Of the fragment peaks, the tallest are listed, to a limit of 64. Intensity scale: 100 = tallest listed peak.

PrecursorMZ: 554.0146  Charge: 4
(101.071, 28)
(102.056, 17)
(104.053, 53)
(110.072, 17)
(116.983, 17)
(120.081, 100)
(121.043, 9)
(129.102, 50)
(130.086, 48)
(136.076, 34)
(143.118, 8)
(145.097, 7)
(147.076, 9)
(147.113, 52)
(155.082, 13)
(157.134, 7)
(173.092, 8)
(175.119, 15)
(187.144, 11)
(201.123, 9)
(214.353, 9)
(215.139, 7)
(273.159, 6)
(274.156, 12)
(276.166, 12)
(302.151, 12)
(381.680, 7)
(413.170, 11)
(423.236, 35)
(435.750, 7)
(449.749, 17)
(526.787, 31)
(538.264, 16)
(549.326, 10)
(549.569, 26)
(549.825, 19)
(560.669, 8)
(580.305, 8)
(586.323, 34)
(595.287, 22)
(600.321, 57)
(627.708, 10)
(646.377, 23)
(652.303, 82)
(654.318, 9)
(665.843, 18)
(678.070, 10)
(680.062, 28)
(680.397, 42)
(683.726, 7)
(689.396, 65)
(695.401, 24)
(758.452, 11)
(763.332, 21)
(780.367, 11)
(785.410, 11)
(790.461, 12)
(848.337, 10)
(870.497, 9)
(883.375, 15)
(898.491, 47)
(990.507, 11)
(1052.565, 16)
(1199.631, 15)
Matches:
1) GSSFHRIIPGFMCQGGDFTR (confidence 99%)
Monoisotopic mass: 2212.0306 Da | Error: -0.6 ppm | Intensity explained: 50% | Cleavages seen: 12 of 19 | Organism: Mus musculus | Precursor neutral mass: 2212.029 Da | Order not fixed by the main ion series: G1-I7, P9-G10
Peaks accounted for:
(101.071, 28) imm Q
(102.056, 17) none
(104.053, 53) imm M
(110.072, 17) imm H
(116.983, 17) none
(120.081, 100) imm F
(121.043, 9) none
(129.102, 50) none
(130.086, 48) none
(136.076, 34) none
(143.118, 8) none
(145.097, 7) none
(147.076, 9) none
(147.113, 52) none
(155.082, 13) internal-PG
(157.134, 7) none
(173.092, 8) none
(175.119, 15) y_1
(187.144, 11) none
(201.123, 9) none
(214.353, 9) none
(215.139, 7) none
(273.159, 6) none
(274.156, 12) none
(276.166, 12) y_2
(302.151, 12) internal-PGF
(381.680, 7) y_7-H2O 2+
(413.170, 11) none
(423.236, 35) y_3
(435.750, 7) none
(449.749, 17) b_8 2+
(526.787, 31) b_10 2+
(538.264, 16) y_4
(549.326, 10) none
(549.569, 26) none
(549.825, 19) none
(560.669, 8) none
(580.305, 8) none
(586.323, 34) none
(595.287, 22) y_5
(600.321, 57) b_11 2+
(627.708, 10) none
(646.377, 23) none
(652.303, 82) y_6
(654.318, 9) b_6-H2O
(665.843, 18) b_12 2+
(678.070, 10) none
(680.062, 28) none
(680.397, 42) none
(683.726, 7) none
(689.396, 65) none
(695.401, 24) none
(758.452, 11) none
(763.332, 21) y_7-NH3
(780.367, 11) y_7
(785.410, 11) b_7
(790.461, 12) none
(848.337, 10) none
(870.497, 9) a_8
(883.375, 15) y_8
(898.491, 47) b_8
(990.507, 11) none
(1052.565, 16) b_10
(1199.631, 15) b_11

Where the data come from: The sample comes from Mus musculus. Recorded for this sample: strain: C57BL/10J; extract: SDS lysate, MED FASP LysC and trypsin digest. Proteolysis: trypsin. Setup: Q Exactive HF, HCD.